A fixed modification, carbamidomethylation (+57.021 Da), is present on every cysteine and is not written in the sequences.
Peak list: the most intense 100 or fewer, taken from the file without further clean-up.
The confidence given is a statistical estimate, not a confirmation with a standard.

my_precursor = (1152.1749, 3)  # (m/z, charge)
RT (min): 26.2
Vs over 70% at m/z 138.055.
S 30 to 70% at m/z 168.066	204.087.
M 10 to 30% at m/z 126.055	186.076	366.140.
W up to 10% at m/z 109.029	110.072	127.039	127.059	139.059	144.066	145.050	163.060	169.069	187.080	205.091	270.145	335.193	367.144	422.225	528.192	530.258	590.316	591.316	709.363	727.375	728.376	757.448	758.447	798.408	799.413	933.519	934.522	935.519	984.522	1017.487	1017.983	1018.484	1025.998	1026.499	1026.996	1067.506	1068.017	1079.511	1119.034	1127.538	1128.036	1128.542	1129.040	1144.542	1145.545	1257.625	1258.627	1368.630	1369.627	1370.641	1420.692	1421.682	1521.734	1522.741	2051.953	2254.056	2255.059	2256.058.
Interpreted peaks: 590.316 y6, 727.375 y7, 798.408 y8, 984.522 y10, 1144.542 y11, 1257.625 y12, 1420.692 y13, 1521.734 y14, 530.258 b5, 270.145 b3-H2O, 138.055 oxonium HexNAc fragment, 144.066 oxonium HexNAc fragment, 168.066 oxonium HexNAc-2H2O, 186.076 oxonium HexNAc-H2O, 204.087 oxonium HexNAc, 366.140 oxonium HexHexNAc, 528.192 oxonium Hex2HexNAc, 1025.998 Y0 2+, 1127.538 Y1 2+, 2254.056 Y1, 139.059 oxonium HexNAc fragment M+1, 169.069 oxonium HexNAc-2H2O M+1, 187.080 oxonium HexNAc-H2O M+1, 205.091 oxonium HexNAc M+1, 367.144 oxonium HexHexNAc M+1, 591.316 y6 M+1, 728.376 y7 M+1, 799.413 y8 M+1, 1026.499 Y0 2+ M+1, 1026.996 Y0 2+ M+2, 1128.036 Y1 2+ M+1, 1128.542 Y1 2+ M+2, 1129.040 Y1 2+ M+3, 1145.545 y11 M+1, 1258.627 y12 M+1, 1522.741 y14 M+1, 2255.059 Y1 M+1, 2256.058 Y1 M+2
Assignment: SSLNQTYICSVAHPASSTK carrying about 1404 Da of N-glycan of unsettled composition (prob. 90%)

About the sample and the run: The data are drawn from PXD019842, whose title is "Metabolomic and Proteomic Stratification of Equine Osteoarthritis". The sample was prepared from Equus caballus. Conditions of this sample: material: synovial fluid; extract: native (no depletion). The protein sample was treated with trypsin for digestion. The peptides were measured on Q Exactive.